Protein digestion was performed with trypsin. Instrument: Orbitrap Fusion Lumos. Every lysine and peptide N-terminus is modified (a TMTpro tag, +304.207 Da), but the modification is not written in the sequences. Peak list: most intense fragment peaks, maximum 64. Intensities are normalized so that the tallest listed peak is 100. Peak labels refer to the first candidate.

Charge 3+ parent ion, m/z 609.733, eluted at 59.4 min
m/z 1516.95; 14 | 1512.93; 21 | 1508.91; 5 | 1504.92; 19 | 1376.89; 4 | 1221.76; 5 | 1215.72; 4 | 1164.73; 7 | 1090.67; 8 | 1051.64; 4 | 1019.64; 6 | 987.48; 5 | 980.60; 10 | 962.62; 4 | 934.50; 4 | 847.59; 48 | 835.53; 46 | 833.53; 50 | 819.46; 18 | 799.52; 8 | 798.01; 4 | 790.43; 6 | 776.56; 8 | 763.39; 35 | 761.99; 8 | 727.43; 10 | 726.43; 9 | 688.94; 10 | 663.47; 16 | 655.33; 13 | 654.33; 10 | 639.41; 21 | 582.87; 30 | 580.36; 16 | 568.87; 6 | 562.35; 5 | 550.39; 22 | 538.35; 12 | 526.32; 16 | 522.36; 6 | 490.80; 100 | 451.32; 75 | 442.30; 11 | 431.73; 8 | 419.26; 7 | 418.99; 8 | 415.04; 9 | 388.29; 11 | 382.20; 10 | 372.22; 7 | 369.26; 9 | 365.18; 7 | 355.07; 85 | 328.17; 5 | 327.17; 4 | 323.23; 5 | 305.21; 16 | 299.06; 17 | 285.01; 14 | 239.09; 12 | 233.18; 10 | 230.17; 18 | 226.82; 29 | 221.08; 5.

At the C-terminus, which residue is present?
Lysine, symbol K.

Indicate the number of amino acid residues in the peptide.
9 residues in total.

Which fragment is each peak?
ion	m/z
y1+ +K	451.32
y2+ +V	550.39
y3+ +L	663.47
y4+ +L	776.56
y5+ +A	847.59
y6+ +N[+0.9840]	962.62
y7+ +G	1019.64
y8+ +A	1090.67
b1++ +K	369.26
b4+ +AGN[+0.9840]	980.60
b4++	490.80
b5+ +A	1051.64
b5++	526.32
b6+ +L	1164.73
b6++	582.87
b7++ +L	639.41
b8++ +V	688.94
cleaved tag	305.21

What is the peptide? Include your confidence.
#1 KAGN[+0.9840]ALLVK (99%)

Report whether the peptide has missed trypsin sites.
1 missed: after K1.

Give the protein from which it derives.
Enolase (eno, Q6MPQ2), residues 327 to 335.